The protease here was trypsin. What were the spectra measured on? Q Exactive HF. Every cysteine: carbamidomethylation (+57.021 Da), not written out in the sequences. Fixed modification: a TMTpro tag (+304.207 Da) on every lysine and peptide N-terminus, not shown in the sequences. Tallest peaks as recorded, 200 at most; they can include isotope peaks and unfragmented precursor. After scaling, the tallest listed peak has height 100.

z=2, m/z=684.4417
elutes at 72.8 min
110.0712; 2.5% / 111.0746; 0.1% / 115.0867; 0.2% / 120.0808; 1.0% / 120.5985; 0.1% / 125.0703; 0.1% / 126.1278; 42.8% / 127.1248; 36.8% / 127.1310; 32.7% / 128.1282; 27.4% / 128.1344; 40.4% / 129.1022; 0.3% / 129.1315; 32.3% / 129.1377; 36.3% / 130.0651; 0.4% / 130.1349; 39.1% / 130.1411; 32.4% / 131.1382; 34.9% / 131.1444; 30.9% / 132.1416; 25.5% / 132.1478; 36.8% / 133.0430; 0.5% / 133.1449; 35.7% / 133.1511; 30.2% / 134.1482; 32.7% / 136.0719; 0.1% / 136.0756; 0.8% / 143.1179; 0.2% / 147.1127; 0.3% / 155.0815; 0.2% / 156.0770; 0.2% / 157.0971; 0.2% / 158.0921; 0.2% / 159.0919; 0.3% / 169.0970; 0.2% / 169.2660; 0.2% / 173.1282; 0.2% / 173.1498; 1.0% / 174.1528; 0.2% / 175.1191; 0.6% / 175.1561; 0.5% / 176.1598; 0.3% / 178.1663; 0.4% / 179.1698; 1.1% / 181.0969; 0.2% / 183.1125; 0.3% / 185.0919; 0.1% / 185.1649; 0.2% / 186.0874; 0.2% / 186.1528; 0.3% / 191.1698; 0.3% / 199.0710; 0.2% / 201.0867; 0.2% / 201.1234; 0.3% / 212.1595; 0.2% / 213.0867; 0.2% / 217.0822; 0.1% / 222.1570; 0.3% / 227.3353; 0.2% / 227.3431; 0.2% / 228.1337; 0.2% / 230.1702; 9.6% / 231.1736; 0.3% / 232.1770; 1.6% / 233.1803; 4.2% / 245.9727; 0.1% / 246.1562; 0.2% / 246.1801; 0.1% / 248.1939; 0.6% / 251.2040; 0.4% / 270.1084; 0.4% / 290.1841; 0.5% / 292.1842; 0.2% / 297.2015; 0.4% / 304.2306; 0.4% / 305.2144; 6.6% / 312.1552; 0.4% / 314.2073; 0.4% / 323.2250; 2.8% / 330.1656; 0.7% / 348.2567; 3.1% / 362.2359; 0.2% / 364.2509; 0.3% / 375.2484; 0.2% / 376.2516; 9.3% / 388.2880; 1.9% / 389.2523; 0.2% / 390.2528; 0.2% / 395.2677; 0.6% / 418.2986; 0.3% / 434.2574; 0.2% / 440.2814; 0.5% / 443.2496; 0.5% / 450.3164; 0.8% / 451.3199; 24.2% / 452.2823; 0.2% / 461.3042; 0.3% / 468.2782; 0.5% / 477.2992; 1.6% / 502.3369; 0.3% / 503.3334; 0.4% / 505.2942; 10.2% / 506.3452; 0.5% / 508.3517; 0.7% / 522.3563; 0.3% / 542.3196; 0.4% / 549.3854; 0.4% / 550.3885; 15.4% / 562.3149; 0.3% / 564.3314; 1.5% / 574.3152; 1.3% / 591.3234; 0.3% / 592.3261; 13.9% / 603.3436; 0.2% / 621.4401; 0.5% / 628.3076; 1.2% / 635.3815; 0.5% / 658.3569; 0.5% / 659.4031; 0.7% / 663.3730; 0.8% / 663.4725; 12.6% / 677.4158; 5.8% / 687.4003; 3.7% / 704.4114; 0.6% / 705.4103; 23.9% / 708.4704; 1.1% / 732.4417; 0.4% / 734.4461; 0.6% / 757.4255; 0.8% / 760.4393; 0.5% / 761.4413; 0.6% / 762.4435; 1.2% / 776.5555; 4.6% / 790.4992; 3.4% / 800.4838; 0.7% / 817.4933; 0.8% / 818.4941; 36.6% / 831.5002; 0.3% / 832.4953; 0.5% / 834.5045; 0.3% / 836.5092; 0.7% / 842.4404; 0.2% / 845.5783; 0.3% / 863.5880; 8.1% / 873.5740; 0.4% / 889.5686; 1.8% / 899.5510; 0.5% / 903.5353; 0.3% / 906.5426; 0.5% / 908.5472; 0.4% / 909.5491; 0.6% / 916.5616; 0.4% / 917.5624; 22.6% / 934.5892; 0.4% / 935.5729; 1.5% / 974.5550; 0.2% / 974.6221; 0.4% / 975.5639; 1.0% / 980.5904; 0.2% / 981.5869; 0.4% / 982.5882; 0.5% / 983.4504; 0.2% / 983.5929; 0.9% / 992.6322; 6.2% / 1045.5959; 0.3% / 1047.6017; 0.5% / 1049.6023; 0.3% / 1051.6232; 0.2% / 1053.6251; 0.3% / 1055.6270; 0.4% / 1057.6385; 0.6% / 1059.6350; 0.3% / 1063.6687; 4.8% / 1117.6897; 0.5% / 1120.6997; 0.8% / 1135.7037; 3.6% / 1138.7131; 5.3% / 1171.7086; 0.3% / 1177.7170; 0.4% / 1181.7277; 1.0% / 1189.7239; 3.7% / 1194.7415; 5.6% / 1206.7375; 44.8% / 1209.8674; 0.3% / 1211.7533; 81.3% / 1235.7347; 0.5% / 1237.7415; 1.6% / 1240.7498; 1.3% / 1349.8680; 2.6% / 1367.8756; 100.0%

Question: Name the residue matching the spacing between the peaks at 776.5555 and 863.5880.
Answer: The match is serine (S): gap 87.0325, residue mass 87.0320.

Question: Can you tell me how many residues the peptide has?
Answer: The peptide has 7 residues.

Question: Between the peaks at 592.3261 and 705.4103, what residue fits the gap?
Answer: That is a gap of 113.0842, so it matches leucine or isoleucine (L/I) (residue mass 113.0841).

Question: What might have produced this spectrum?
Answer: AESLLVK, probability 0.99

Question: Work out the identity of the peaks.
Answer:
m/z 451.3199: y1
m/z 550.3885: y2
m/z 663.4725: y3
m/z 776.5555: y4
m/z 863.5880: y5
m/z 992.6322: y6
m/z 376.2516: b1
m/z 505.2942: b2
m/z 592.3261: b3
m/z 705.4103: b4
m/z 818.4941: b5
m/z 917.5624: b6
m/z 845.5783: y5-H2O
m/z 974.6221: y6-H2O
m/z 574.3152: b3-H2O
m/z 687.4003: b4-H2O
m/z 800.4838: b5-H2O
m/z 899.5510: b6-H2O
m/z 348.2567: a1
m/z 477.2992: a2
m/z 564.3314: a3
m/z 677.4158: a4
m/z 790.4992: a5
m/z 889.5686: a6
m/z 1367.8756: prec
m/z 312.1552: int. ESL-H2O
m/z 314.2073: int. SLL
m/z 330.1656: int. ESL
m/z 443.2496: int. ESLL
m/z 305.2144: intact tag
m/z 126.1278: reporter
m/z 127.1248: reporter
m/z 127.1310: reporter
m/z 128.1282: reporter
m/z 128.1344: reporter
m/z 129.1315: reporter
m/z 129.1377: reporter
m/z 130.1349: reporter
m/z 130.1411: reporter
m/z 131.1382: reporter
m/z 131.1444: reporter
m/z 132.1416: reporter
m/z 132.1478: reporter
m/z 133.1449: reporter
m/z 133.1511: reporter
m/z 134.1482: reporter

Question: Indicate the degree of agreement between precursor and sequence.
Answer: The theoretical value, m/z 684.4413, yields a relative error of +0.5 ppm.

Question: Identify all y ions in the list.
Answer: y1, y2, y3, y4, y5 and y6.

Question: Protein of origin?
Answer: Dedicator of cytokinesis 10 (Dock10, A0ABK0KZN9), residues 117 to 123.